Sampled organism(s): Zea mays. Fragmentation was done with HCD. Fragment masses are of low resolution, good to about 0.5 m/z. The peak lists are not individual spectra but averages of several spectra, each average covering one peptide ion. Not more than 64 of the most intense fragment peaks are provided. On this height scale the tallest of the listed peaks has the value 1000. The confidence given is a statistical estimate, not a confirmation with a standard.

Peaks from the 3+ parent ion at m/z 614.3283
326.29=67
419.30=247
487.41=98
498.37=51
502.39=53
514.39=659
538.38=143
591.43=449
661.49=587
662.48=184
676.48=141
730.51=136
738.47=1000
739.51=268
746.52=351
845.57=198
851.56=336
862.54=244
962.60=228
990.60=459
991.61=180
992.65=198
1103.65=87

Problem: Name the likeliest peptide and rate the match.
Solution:
  RFPIFSNQLFTASGQK	99%

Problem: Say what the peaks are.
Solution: y(4) (419.30); b(4) (514.39); y(10)-H2O++ (538.38); y(6) (591.43); b(5) (661.49); b(5) iso1 (662.48); b(11)++ (676.48); b(6)-H2O (730.51); y(7) (738.47); y(7) iso1 (739.51); b(13)-H2O++ (746.52); b(7)-NH3 (845.57); y(8) (851.56); b(7) (862.54); y(9)-NH3 or a(8) (962.60); b(8) (990.60); b(8) iso1 (991.61); b(9) (1103.65)

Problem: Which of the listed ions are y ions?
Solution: y4, y6, y7 and y8.

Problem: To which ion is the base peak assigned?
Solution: m/z 738.47 is labelled y(7), which refers to the last 7 residues (FTASGQK), charge 1+.

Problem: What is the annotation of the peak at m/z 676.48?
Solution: You are looking at b(11)++ at m/z 676.48, which corresponds to the first 11 residues (RFPIFSNQLFT), charge 2+.

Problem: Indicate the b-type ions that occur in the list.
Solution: b4, b5, b7, b8, b9 and b11.